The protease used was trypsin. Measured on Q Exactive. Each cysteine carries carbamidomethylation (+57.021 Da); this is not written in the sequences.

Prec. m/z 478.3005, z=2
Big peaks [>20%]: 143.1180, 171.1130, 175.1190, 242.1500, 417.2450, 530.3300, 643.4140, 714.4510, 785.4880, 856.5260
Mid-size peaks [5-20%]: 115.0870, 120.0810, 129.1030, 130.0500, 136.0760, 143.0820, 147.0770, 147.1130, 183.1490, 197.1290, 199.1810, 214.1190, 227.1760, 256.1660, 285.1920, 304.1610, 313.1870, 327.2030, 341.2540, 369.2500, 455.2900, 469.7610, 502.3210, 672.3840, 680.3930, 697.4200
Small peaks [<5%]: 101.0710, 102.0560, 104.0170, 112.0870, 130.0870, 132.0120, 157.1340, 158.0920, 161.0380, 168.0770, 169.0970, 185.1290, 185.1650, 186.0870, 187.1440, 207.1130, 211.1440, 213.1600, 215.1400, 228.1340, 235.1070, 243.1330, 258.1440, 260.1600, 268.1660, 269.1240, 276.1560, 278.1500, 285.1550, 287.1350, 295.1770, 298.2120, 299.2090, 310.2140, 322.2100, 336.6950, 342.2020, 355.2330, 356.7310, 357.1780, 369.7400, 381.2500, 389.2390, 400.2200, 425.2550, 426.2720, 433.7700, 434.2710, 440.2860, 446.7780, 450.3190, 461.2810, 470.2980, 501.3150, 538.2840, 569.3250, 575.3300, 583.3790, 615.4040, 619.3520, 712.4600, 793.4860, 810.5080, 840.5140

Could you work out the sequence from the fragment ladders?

Precursor: m/z 478.3005; charge: 2+; neutral mass: 954.586 Da.

For the y series, read from the C-terminus and start from water plus a proton (19.018):
y1 175.1190: +156.1012 = R
y2 304.1610: +129.0420 = E
y3 417.2450: +113.0840 = L/I
y4 530.3300: +113.0850 = L/I
y5 643.4140: +113.0840 = L/I
y6 714.4510: +71.0370 = A
y7 785.4880: +71.0370 = A
y8 856.5260: +71.0380 = A
Gap between the last y ion and the whole peptide (MH+): 99.07 = V

b series, N-terminal residue first, counted from a proton (1.007):
b2 171.1130: +170.1057 = maybe A + V, or G + L/I; order not shown
b3 242.1500: +71.0370 = A
b4 313.1870: +71.0370 = A
b5 426.2720: +113.0850 = L/I

Answer: the peptide is VAAALLIER, with calculated mass 954.586 Da. Note that the steps do not separate L from I.

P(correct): 0.99
Labelled peaks: 102.06 [imm E], 112.09 [imm R-NH3], 115.09 [AA-CO internal], 143.08 [AA internal], 143.12 [a2], 157.13 [AL-CO internal], 158.09 [y1-NH3], 171.11 [b2], 175.12 [y1], 185.13 [AL internal], 199.18 [LL-CO internal], 214.12 [AAA internal], 215.14 [IE-CO internal], 227.18 [LL internal], 242.15 [b3], 243.13 [IE internal], 256.17 [AAL internal], 285.19 [a4], 287.14 [y2-NH3], 295.18 [b4-H2O], 298.21 [ALL internal], 304.16 [y2], 313.19 [b4], 322.21 [y5²⁺], 327.20 [AAAL internal], 369.25 [AALL internal], 400.22 [y3-NH3], 417.25 [y3], 426.27 [b5], 530.33 [y4], 643.41 [y5], 697.42 [y6-NH3], 714.45 [y6], 785.49 [y7], 856.53 [y8]